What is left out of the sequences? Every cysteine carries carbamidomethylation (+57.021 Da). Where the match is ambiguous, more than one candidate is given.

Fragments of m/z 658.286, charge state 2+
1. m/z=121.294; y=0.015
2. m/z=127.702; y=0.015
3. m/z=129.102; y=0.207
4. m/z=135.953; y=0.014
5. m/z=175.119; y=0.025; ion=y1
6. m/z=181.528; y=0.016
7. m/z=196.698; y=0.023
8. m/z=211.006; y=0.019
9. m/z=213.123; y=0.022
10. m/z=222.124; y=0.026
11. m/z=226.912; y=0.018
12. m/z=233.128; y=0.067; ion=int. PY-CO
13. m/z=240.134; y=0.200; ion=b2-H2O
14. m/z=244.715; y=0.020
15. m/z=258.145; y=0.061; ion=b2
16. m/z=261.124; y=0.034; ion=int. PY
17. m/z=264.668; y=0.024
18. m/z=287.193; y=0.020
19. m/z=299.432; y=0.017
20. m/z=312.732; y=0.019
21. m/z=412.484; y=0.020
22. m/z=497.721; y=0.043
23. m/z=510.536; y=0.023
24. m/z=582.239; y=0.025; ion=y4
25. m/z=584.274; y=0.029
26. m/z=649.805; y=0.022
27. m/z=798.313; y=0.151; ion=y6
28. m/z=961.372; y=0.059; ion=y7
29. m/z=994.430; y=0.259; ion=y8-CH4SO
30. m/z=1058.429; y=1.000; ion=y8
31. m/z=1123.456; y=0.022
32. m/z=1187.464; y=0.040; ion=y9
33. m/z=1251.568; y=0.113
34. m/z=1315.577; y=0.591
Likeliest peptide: KEPYSEEMM[Oxidation]R
Estimated confidence: moderate, 65%
Could also be: KEPYSEEM[Oxidation]MR (very low, 30%)
Taxon: Mus musculus

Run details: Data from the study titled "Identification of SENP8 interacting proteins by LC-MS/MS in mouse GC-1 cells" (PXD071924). The sample under study is from Mus musculus. Conditions of this sample: strain: GC-1 spermatogonial cell line; material: cell lysate; extract: anti-Flag immunoprecipitation, in-gel digest. The sample was digested using trypsin. Acquisition instrument: Orbitrap Fusion Lumos. Note that fragments of known charge are reported as if singly charged.